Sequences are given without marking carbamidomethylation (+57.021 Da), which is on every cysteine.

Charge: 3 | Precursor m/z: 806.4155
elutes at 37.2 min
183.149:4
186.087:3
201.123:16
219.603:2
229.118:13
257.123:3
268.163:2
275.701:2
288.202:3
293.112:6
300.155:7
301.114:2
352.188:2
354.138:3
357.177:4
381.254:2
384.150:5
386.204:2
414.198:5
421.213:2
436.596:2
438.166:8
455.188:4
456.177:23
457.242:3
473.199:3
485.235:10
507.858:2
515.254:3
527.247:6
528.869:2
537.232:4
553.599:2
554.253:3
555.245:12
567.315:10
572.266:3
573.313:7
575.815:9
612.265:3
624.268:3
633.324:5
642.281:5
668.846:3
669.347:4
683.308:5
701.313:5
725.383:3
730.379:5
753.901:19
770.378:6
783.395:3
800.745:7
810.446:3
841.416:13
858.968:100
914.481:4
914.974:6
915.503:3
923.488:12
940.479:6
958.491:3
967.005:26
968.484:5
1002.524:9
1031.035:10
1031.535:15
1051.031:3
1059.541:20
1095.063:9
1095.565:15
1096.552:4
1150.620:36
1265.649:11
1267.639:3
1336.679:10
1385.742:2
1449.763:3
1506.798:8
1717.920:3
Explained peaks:
m/z 288.20: y2 +LR
m/z 633.32: y5 +ESE
m/z 770.38: y6 +H
m/z 841.42: y7 +A
m/z 421.21: y7²⁺
m/z 940.48: y8 +V
m/z 1150.62: y10 +PL
m/z 575.82: y10²⁺
m/z 1265.65: y11 +D
m/z 1336.68: y12 +A
m/z 668.85: y12²⁺
m/z 1449.76: y13 +L
m/z 725.38: y13²⁺
m/z 1506.80: y14 +G
m/z 753.90: y14²⁺
m/z 810.45: y15²⁺ +I
m/z 858.97: y16²⁺ +P
m/z 923.49: y17²⁺ +E
m/z 967.01: y18²⁺ +S
m/z 1002.52: y19²⁺ +A
m/z 1031.04: y20²⁺ +G
m/z 1059.54: y21²⁺ +G
m/z 1095.06: y22²⁺ +A
m/z 730.38: y22³⁺
m/z 229.12: b2 +DL
m/z 300.16: b3 +A
m/z 357.18: b4 +G
m/z 414.20: b5 +G
m/z 485.24: b6 +A
m/z 572.27: b7 +S
m/z 701.31: b8 +E
m/z 914.48: y17-H2O²⁺
m/z 914.97: y17-NH3²⁺
m/z 958.49: y18-NH3²⁺
m/z 1051.03: y21-NH3²⁺
m/z 554.25: b7-H2O
m/z 683.31: b8-H2O
m/z 201.12: a2
m/z 386.20: a5
m/z 457.24: a6
m/z 800.75: prec-NH3³⁺
m/z 186.09: AGG internal
m/z 257.12: AGGA internal
m/z 268.16: PIG internal
m/z 354.14: HES internal
m/z 567.32: PIGLAD internal
m/z 669.35: y12²⁺ isotope
m/z 1031.54: y20²⁺ isotope
m/z 1095.57: y22²⁺ isotope
Proposed sequence: DLAGGASEPIGLADPLVAHESELR, probability 0.99
Calculated mass: 2416.2234 Da
Precursor error: +0.5 ppm
Matched intensity: 78%
Backbone bonds with an ion: 18 of 23
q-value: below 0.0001
From protein: Phenylalanine--tRNA ligase beta subunit (pheT, A0A0D8FSR6)
Protein positions: 535-558
Taxon: Ferrimicrobium acidiphilum
Measured neutral mass: 2416.225 Da

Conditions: The analysed material came from Ferrimicrobium acidiphilum DSM 19497. The peptides result from digestion with trypsin. Tandem mass spectra were obtained on Orbitrap Fusion by means of HCD fragmentation.